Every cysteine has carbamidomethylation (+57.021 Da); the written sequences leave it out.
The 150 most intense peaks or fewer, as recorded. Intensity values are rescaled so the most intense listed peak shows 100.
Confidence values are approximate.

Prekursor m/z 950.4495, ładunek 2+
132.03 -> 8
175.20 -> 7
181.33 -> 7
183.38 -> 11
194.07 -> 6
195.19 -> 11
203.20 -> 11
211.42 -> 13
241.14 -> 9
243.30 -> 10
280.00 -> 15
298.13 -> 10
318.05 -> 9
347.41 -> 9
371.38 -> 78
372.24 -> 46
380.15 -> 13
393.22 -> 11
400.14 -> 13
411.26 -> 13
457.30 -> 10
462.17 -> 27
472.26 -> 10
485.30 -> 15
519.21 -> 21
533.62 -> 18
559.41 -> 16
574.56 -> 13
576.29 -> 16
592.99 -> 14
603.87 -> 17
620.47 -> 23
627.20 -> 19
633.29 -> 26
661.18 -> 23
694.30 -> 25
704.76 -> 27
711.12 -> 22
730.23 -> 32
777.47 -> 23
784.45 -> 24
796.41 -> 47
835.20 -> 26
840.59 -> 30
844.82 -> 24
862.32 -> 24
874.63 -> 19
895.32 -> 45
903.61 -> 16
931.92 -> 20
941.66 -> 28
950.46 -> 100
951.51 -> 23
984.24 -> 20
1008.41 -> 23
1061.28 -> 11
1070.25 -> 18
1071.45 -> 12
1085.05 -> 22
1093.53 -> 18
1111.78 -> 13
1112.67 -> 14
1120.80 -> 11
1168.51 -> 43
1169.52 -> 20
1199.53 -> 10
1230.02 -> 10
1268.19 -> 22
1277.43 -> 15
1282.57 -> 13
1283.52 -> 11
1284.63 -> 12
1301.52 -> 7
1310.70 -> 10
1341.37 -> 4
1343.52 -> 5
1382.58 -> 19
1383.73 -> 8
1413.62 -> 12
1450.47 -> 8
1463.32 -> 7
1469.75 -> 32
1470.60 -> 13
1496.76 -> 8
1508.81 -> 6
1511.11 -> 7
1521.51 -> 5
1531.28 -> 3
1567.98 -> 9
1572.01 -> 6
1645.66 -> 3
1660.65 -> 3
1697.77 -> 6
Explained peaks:
y1	175.20
b2-H2O	203.20
b3	318.05
b6 or y5	633.29
y6	796.41
y14^2	840.59
y7	895.32
parent-H2O^2	941.66
y8	1008.41
y9	1168.51
y9+i	1169.52
y11 or b12	1382.58
y12	1469.75
y12+i	1470.60
a15	1697.77
Peptide call: YGPLSDVCIVYDQQSR (prob. 0.99)
Elemental formula: C82H126N22O28S; Monoisotopic mass: 1898.8833 Da; Explained intensity: 22%; Protein: Transformer-2 protein homolog beta (tra2b, Q7ZUG9); Neutral mass: 1898.884 Da

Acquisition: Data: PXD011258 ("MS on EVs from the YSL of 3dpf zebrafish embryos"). The sample derives from Danio rerio. Sample details: material: extracellular vesicles. For digestion, trypsin was used. For these measurements the instrument was LTQ Orbitrap and fragmentation was done by HCD. Fragment tolerance: 0.5 m/z.